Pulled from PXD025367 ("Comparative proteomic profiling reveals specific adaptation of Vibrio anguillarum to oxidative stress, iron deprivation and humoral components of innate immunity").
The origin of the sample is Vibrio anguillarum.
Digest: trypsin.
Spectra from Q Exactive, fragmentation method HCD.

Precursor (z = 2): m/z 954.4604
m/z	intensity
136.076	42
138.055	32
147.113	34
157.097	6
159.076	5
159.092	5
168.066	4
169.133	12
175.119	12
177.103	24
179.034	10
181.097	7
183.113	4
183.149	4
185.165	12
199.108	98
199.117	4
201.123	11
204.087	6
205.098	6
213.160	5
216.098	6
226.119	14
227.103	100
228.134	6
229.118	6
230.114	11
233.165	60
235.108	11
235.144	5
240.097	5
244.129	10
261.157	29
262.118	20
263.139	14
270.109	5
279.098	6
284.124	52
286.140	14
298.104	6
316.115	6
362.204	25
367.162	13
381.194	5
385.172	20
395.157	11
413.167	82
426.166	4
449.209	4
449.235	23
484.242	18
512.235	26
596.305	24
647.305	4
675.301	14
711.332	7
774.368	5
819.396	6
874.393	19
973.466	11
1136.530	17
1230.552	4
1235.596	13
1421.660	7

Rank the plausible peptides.
LFPEGEVYVYDFSTNK (0.99)

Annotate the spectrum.
413.167 [internal PEGE], 233.165 [a2], 284.124 [internal PEG], 136.076 [Imm-Y], 147.113 [y1], 261.157 [b2], 512.235 [internal PEGEV], 362.204 [y3], 596.305 [y5], 449.235 [y4], 874.393 [y7], 1136.530 [y9], 286.140 [internal GEV], 675.301 [internal PEGEVY], 1235.596 [y10], 973.466 [y8], 244.129 [y2-NH3], 711.332 [y6], 1421.660 [y12], 298.104 [internal EGE-H2O], 316.115 [internal EGE], 426.166 [internal YDF]

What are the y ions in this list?
y1, y3, y4, y5, y6, y7, y8, y9, y10 and y12.